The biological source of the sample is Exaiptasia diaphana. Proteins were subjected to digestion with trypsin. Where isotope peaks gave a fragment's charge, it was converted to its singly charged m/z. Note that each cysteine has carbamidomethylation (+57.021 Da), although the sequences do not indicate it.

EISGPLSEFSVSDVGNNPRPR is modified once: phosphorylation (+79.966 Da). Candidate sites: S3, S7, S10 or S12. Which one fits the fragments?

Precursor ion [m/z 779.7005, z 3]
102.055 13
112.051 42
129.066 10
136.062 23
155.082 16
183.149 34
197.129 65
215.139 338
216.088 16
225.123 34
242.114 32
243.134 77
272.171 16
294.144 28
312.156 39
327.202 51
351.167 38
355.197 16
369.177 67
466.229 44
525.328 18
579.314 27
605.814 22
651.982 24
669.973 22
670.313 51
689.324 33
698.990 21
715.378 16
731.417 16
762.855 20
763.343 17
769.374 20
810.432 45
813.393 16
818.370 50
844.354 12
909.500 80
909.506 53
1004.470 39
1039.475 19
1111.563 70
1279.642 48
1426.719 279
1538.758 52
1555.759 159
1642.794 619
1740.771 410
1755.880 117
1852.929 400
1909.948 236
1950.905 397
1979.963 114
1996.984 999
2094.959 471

ion(s): y11++ at 605.814 and y10 at 1111.563 | fits: S10 | does not fit: S12. ion(s): y12++ at 689.324, y13++ at 762.855 and b8 at 813.393 | fits: S10 | does not fit: S7. y18++ at 1004.470, y15 at 1740.771 and y17 at 1950.905 can be explained by S10 but not by S3. The answer is S10, corresponding to EISGPLSEFS[Phospho]VSDVGNNPRPR.

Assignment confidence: secure
Ions assigned: 1996.984 [y19-H3PO4] | 1642.794 [y15-H3PO4] | 2094.959 [y19] | 1740.771 [y15] | 1852.929 [y17-H3PO4] | 1950.905 [y17] | 215.139 [a2] | 1426.719 [y13-H3PO4] | 1909.948 [y18-H3PO4] | 1555.759 [y14-H3PO4] | 1755.880 [y16-H3PO4] | 909.500 [y8] | 243.134 [b2] | 1111.563 [y10] | 369.177 [b4-H2O] | 818.370 [y14-H2O++] | 1279.642 [y12-H3PO4] | 810.432 [y7] | 466.229 [b5-H2O] | 312.156 [b3-H2O] | 1004.470 [y18++] | 225.123 [b2-H2O] | 689.324 [y12++] | 242.114 [internal SGP] | 579.314 [b6-H2O] | 605.814 [y11++] | 698.990 [y19+++] | 762.855 [y13++] | 1039.475 [y19-NH3++] | 525.328 [y4] | 813.393 [b8] | 355.197 [internal ISGP] | 155.082 [internal GP] | 272.171 [y2] | 102.055 [a1]